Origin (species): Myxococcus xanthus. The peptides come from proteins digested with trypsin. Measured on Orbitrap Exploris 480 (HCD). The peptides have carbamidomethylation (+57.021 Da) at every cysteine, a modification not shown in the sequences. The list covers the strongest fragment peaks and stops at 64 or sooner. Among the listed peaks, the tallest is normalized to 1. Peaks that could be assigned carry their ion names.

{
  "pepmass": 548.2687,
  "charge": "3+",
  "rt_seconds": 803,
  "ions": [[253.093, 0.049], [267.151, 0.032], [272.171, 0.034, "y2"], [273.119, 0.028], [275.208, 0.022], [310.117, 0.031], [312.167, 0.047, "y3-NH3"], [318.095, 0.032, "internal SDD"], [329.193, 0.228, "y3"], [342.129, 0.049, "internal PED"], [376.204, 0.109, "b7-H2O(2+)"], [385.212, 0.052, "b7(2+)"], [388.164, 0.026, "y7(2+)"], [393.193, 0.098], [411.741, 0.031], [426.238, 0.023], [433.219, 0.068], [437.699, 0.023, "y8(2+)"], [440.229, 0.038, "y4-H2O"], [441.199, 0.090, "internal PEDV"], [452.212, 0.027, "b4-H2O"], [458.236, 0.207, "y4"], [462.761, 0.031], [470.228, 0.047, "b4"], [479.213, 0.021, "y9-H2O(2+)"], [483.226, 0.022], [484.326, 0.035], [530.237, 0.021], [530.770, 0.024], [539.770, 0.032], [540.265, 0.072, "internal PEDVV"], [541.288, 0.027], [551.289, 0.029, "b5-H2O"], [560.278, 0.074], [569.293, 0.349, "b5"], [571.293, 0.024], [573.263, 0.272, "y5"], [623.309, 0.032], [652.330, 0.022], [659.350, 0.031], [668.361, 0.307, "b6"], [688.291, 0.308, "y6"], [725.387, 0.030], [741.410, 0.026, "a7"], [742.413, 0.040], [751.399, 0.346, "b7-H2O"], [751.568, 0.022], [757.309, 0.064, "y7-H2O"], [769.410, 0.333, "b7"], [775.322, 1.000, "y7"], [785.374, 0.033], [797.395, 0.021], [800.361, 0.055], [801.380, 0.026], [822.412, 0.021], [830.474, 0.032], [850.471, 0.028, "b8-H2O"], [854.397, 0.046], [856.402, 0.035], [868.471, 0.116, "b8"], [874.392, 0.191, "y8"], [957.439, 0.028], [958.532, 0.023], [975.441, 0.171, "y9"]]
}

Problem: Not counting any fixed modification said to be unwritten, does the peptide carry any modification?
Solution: The answer is no.

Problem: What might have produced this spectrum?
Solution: KPEDVVTVSDDEGPR [high, 99%]

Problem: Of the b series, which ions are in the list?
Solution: b4, b5, b6, b7 and b8.

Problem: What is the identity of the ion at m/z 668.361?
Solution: m/z 668.361 is labelled b6, which refers to the first 6 residues (KPEDVV), charge 1+.

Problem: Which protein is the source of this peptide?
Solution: acetyl-CoA C-acetyltransferase (HNV28_00880, A0A7Y4IE00), residues 209 to 223; it is shared, with other genes numbering 1.

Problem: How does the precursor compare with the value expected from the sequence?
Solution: Taking 548.2688 as the calculated m/z, the error equals -0.2 ppm.